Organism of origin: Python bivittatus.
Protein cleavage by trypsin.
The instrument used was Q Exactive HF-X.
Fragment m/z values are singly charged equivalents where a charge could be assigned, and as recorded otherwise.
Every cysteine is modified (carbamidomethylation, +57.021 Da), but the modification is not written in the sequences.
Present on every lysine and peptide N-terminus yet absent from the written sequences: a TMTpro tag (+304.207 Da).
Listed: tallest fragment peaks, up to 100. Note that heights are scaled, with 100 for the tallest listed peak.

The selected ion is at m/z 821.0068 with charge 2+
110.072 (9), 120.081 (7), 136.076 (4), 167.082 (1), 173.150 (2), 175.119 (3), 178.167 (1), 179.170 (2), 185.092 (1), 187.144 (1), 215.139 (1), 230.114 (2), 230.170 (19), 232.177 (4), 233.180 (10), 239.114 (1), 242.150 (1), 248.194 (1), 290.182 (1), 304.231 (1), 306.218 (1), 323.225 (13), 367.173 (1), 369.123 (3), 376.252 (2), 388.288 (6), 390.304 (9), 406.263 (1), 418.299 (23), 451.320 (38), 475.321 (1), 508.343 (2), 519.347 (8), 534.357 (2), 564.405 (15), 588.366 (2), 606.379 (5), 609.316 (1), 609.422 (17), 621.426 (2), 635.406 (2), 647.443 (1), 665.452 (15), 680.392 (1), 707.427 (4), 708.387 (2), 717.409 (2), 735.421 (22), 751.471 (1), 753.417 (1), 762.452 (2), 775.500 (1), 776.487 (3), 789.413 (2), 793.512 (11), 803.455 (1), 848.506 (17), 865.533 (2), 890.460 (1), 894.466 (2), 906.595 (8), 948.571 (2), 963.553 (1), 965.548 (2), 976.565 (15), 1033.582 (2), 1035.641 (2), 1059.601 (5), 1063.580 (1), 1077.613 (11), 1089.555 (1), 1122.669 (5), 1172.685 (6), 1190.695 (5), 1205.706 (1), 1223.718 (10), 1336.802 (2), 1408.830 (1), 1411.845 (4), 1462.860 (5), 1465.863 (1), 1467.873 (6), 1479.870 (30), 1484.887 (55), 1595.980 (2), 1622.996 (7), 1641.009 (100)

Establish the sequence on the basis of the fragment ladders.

The precursor at m/z 821.0068, charge 2+, has a neutral mass of 1639.999 Da.

y-ion ladder, read starting at the C-terminus, from H2O plus a proton (19.018):
y1 451.320: +432.302 = K(+304.21)
y2 564.405: +113.085 = L/I
y3 665.452: +101.047 = T
y4 793.512: +128.060 = Q
y5 906.595: +113.083 = L/I
y6 1035.641: +129.046 = E
y7 1122.669: +87.028 = S
y8 1223.718: +101.049 = T
How far from the last y ion to MH+? 417.29 = L/I with the terminal +304.21

b-ion series, N-terminus onward, starting at 1.007 (a proton):
b1 418.299: +417.292 = L/I with the terminal +304.21
b2 519.347: +101.048 = T
b3 606.379: +87.032 = S
b4 735.421: +129.042 = E
b5 848.506: +113.085 = L/I
b6 976.565: +128.059 = Q
b7 1077.613: +101.048 = T
b8 1190.695: +113.082 = L/I
Remaining mass between the last b ion and MH+ - H2O: 432.30 = K(+304.21)

Matched peptide: LTSEIQTLK. Calculated mass: 1640.001 Da. The masses do not tell L from I, so that choice is not read from the ladders.

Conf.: 0.99
Fragment ions: y1 at 451.320; y2 at 564.405; y3 at 665.452; y4 at 793.512; y5 at 906.595; y6 at 1035.641; y7 at 1122.669; y8 at 1223.718; b1 at 418.299; b2 at 519.347; b3 at 606.379; b4 at 735.421; b5 at 848.506; b6 at 976.565; b7 at 1077.613; b8 at 1190.695; y3-H2O at 647.443; y4-H2O at 775.500; y4-NH3 at 776.487; y8-H2O at 1205.706; b3-H2O at 588.366; b4-H2O at 717.409; b7-H2O at 1059.601; b8-H2O at 1172.685; a1 at 390.304; a4 at 707.427; a6 at 948.571; precursor at 1641.009